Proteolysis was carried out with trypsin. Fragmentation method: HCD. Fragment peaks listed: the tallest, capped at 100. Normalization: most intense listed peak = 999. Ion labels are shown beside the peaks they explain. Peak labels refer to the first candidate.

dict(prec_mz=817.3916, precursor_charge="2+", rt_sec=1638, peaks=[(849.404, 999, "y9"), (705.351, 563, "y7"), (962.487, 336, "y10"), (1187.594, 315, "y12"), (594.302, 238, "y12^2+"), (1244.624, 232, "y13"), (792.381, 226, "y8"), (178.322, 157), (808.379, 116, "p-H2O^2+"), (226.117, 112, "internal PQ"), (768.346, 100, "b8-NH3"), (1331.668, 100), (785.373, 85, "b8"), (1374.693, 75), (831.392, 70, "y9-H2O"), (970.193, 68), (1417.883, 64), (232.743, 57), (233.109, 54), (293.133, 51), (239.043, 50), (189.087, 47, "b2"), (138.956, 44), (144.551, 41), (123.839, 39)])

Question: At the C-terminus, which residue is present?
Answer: It is arginine (R).

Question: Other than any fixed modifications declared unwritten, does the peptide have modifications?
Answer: None to report.

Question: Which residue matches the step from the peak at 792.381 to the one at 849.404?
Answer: The residue matching the gap of 57.023 is glycine (G), residue mass 57.021.

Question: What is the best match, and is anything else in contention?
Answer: STNSGPQLGSPSTTGSR (99%)

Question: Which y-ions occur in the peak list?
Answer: y7, y8, y9, y10, y12 and y13.